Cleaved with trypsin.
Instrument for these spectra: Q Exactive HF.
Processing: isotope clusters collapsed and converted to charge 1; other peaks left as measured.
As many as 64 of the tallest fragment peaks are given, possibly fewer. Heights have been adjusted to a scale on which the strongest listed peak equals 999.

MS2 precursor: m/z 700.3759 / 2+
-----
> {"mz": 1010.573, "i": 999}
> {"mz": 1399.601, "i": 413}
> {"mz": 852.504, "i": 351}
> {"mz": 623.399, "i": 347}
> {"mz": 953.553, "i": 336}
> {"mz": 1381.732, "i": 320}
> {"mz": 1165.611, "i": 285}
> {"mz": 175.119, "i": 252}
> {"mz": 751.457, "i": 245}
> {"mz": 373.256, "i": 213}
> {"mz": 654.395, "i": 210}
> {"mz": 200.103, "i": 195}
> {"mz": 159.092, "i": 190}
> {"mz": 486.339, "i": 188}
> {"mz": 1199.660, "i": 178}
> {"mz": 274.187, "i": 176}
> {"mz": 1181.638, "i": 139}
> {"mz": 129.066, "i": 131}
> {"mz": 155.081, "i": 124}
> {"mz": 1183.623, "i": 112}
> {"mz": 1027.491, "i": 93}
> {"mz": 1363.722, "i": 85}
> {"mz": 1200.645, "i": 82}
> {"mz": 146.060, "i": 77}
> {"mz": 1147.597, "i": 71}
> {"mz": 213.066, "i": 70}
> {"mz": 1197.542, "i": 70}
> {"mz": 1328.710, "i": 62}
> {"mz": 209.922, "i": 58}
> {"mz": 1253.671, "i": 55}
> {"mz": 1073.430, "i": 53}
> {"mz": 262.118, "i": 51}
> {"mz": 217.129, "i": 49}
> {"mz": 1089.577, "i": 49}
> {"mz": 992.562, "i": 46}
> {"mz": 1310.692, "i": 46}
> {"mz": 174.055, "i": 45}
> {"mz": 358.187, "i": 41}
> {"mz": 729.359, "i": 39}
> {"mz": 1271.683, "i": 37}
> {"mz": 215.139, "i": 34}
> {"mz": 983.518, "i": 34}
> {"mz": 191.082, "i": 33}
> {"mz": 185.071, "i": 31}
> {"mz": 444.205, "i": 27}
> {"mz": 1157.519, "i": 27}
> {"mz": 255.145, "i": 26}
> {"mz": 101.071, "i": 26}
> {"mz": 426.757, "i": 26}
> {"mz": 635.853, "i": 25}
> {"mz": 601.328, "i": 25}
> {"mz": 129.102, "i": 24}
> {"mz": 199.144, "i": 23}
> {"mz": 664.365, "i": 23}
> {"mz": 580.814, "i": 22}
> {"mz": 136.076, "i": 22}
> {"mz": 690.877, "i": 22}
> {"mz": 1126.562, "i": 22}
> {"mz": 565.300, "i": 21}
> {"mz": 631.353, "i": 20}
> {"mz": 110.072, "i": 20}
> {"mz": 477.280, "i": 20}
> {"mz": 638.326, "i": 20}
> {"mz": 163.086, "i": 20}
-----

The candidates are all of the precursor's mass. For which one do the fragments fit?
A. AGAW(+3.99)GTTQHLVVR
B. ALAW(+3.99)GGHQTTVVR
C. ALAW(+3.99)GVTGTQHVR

A, which is AGAW(+3.99)GTTQHLVVR.

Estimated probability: 0.90
Ion assignments: y1 = 175.119; y2 = 274.187; y3 = 373.256; y4 = 486.339; y5 = 623.399; y6 = 751.457; y7 = 852.504; y7^2 = 426.757; y8 = 953.553; y8^2 = 477.280; y9 = 1010.573; y10 = 1200.645; y11 = 1271.683; y12 = 1328.710; b2 = 129.066; b3 = 200.103; b10 = 1027.491; b11 = 1126.562; y9-H2O = 992.562; y10-NH3 = 1183.623; y11-H2O = 1253.671; y12-H2O = 1310.692; a2 = 101.071; VV internal = 199.144; AW(+3.99) internal = 262.118; H immonium = 110.072; W immonium = 159.092